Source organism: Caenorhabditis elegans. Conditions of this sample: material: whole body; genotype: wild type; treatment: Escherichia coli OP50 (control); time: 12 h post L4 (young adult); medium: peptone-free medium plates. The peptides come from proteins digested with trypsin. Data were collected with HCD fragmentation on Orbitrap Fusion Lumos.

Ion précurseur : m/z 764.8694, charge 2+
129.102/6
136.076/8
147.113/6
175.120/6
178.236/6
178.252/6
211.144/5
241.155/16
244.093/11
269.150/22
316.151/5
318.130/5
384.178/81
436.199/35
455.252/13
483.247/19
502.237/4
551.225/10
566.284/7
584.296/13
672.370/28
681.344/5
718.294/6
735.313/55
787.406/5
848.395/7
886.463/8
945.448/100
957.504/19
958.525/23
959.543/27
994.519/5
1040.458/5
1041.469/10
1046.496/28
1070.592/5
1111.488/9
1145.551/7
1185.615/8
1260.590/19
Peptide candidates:
1. (+26)-IEDVTPIPSDC(cam)TR, 90%
Modifications: an acetaldehyde adduct on the N-terminus and carbamidomethylation on C11
Calculated mass: 1527.7239 Da
Precursor error: +0.2 ppm
Share of listed intensity explained: 68%
Bonds covered: 9 of 12
From protein: Small ribosomal subunit protein uS11 (rps-14, P48150)
Position in protein: 130-142
Species: Caenorhabditis elegans
Measured neutral mass: 1527.724 Da
Residues whose order the peaks leave open: I1-E2, P8-S9, C11-T12
Peak identities: y1 at 175.12 | y3 at 436.20 | y4 at 551.23 | y6 at 735.31 | y7 at 848.40 | y8 at 945.45 | y9 at 1046.50 | y11 at 1260.59 | b2 at 269.15 | b3 at 384.18 | b4 at 483.25 | b5 at 584.30 | b6 at 681.34 | y6-NH3 at 718.29 | b5-H2O at 566.28 | a2 at 241.16 | a4 at 455.25 | internal-PI at 211.14 | internal-DVT at 316.15